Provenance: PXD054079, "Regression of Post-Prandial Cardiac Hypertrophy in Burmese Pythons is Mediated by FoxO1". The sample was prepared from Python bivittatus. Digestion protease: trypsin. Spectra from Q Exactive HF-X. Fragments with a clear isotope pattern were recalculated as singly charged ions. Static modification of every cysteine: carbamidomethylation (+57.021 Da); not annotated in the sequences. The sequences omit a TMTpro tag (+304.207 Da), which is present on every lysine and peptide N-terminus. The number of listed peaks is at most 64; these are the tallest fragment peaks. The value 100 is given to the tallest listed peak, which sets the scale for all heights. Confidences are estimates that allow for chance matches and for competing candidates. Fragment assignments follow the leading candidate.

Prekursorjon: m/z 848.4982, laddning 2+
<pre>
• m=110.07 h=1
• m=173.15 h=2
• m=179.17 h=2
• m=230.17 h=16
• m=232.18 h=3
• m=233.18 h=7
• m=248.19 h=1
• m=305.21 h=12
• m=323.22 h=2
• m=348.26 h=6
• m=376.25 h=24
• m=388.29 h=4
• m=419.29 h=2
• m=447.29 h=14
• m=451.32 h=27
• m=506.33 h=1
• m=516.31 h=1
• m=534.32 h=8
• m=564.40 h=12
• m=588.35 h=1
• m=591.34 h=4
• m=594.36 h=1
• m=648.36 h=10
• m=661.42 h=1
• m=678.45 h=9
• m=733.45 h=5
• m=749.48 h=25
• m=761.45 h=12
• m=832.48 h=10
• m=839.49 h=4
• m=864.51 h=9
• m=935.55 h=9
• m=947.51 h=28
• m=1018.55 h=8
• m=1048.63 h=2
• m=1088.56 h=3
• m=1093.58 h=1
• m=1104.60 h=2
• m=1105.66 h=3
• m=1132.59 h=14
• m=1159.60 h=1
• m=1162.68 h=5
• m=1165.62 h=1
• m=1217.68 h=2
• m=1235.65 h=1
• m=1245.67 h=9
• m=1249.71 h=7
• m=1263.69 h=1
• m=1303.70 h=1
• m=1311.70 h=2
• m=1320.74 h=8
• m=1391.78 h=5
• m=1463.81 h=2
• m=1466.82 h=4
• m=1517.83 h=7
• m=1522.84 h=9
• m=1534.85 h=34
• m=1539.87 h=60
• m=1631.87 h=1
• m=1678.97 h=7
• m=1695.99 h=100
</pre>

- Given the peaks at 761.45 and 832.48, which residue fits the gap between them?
  The difference is 71.03, which corresponds to alanine (A), residue mass 71.04.

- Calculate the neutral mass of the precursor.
  The neutral mass is 1694.982 Da, from (m/z − 1.00728) × 2.

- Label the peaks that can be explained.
  305.21  intact tag
348.26  a1
376.25  b1
419.29  a2
447.29  b2
451.32  y1
506.33  a3
516.31  b3-H2O
534.32  b3
564.40  y2
591.34  b4
648.36  b5
661.42  y3-NH3
678.45  y3
733.45  a6
749.48  y4
761.45  b6
832.48  b7
839.49  prec-H2O++
864.51  y5
935.55  y6
947.51  b8
1018.55  b9
1048.63  y7
1104.60  a10
1105.66  y8
1132.59  b10
1162.68  y9
1217.68  a11
1245.67  b11
1249.71  y10
1320.74  y11
1695.99  prec

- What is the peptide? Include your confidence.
  AASGGLADANLK (high, 99%)

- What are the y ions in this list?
  y1, y2, y3, y4, y5, y6, y7, y8, y9, y10 and y11.

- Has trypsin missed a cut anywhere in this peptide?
  It has none.

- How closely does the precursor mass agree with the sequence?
  A theoretical m/z of 848.4979 puts the error at +0.4 ppm.

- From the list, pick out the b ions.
  b1, b2, b3, b4, b5, b6, b7, b8, b9, b10 and b11.